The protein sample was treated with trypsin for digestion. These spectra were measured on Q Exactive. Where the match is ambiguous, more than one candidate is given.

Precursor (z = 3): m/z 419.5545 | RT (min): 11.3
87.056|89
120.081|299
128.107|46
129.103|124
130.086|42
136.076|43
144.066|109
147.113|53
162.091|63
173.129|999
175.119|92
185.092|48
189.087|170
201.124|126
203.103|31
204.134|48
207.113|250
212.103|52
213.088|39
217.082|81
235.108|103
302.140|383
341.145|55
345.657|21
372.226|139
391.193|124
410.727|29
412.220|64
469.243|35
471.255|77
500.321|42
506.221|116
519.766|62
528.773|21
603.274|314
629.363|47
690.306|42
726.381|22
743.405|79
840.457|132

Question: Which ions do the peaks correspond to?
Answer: 147.113 [y1 +K], 204.134 [y2 +G], 372.226 [y4 +PA], 500.321 [y5 +K], 629.363 [y6 +E], 743.405 [y7 +N], 840.457 [y8 +P], 471.255 [y9(2+) +T], 528.773 [y10(2+) +D], 201.124 [b2 +SL], 129.103 [y1-H2O], 130.086 [y1-NH3], 726.381 [y7-NH3], 412.220 [y8-NH3(2+)], 519.766 [y10-H2O(2+)], 173.129 [a2], 189.087 [internal-DT-CO], 212.103 [internal-PN], 217.082 [internal-DT], 341.145 [internal-PNE], 469.243 [internal-PNEK], 87.056 [imm N]

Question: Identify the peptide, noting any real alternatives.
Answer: SLDTPNEKPAGK
Estimated confidence: very strong

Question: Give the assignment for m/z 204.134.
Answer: m/z 204.134 corresponds to y2, i.e. the last 2 residues (GK), charge 1+.

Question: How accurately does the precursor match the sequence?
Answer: The expected m/z is 419.5542, making the error +0.7 ppm.